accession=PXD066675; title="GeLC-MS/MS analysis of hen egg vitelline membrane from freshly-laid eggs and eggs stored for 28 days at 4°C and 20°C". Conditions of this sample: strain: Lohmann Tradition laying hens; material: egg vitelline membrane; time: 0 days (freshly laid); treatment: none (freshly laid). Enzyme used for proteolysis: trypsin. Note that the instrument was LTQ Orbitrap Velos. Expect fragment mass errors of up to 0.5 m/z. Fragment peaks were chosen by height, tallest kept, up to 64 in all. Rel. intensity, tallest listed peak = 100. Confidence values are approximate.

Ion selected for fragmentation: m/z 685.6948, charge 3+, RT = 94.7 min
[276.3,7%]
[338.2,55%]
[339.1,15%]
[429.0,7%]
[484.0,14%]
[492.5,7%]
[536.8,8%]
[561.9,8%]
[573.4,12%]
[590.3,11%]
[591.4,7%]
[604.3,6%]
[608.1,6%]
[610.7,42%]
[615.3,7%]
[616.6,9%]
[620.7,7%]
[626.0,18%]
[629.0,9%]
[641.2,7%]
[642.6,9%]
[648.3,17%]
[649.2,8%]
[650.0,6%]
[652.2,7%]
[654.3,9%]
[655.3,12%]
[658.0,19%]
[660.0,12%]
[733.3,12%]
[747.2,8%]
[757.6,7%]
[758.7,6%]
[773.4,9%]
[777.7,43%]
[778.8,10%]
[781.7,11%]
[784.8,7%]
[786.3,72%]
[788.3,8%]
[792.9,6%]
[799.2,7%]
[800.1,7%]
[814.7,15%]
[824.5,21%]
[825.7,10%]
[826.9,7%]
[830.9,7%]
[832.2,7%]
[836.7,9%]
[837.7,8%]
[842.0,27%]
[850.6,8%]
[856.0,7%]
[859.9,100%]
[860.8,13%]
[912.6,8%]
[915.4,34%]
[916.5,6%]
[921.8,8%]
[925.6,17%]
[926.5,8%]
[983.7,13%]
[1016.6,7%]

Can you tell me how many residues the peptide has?
Peptide length = 17 residues.

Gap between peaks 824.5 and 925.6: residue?
The observed gap, 101.1, agrees with the residue mass of threonine (T), 101.0.

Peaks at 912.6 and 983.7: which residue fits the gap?
That is a gap of 71.1, so it matches alanine (A) (residue mass 71.0).

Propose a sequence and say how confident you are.
ILFKAEPLAFTFSHDYR (99%)

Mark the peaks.
338.2 is y2; 492.5 is b9^2+; 536.8 is y8^2+; 590.3 is y4; 610.7 is y15^3+; 616.6 is b11^2+; 629.0 is y10^2+; 648.3 is y16^3+; 777.7 is y13^2+; 824.5 is y6; 825.7 is y6 13C; 850.6 is b15-H2O^2+; 859.9 is b15^2+; 912.6 is b8; 915.4 is y15^2+; 925.6 is y7; 926.5 is y7 13C; 983.7 is b9

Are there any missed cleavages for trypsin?
1 in total, after K4.

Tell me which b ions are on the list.
b8, b9, b11 and b15.

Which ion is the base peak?
m/z 859.9 is identified as b15^2+, representing the first 15 residues (ILFKAEPLAFTFSHD), charge 2+.